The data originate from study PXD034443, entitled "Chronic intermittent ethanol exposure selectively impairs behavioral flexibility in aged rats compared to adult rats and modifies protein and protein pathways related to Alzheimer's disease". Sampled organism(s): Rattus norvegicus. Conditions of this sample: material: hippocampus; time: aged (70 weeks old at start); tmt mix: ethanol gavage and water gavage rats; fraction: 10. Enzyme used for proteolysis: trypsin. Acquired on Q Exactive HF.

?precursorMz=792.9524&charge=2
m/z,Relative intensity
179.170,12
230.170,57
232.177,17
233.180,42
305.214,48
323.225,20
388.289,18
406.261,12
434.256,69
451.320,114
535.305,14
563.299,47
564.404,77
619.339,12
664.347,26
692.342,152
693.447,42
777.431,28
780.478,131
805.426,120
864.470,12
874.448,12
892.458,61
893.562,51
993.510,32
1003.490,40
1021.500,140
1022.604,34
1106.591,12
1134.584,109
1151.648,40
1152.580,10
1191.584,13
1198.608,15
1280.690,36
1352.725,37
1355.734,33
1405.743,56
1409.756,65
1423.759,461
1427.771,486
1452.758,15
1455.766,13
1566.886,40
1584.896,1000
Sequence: [TMTpro]-EEEISELK[TMTpro]
Confidence: very strong
Modifications: a TMTpro tag on the N-terminus and a TMTpro tag on K8
Elemental formula: C57[13C]14H119N11[15N]4O24
Calculated monoisotopic mass: 1583.8903 Da
Precursor mass error: -0.1 ppm
Matched intensity: 62%
Bond coverage: 7 of 7
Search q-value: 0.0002
Observed mass: 1583.890 Da
Stretches of unproven order: none
Interpreted peaks: 451.320 = y1 +K[TMTpro] | 564.404 = y2 +L | 693.447 = y3 +E | 780.478 = y4 +S | 893.562 = y5 +I | 1022.604 = y6 +E | 1151.648 = y7 +E | 434.256 = b1 +[TMTpro]-E | 563.299 = b2 +E | 692.342 = b3 +E | 805.426 = b4 +I | 892.458 = b5 +S | 1021.500 = b6 +E | 1134.584 = b7 +L | 874.448 = b5-H2O | 1003.490 = b6-H2O | 406.261 = a1 | 535.305 = a2 | 664.347 = a3 | 777.431 = a4 | 993.510 = a6 | 1106.591 = a7 | 1584.896 = precursor | 305.214 = whole tag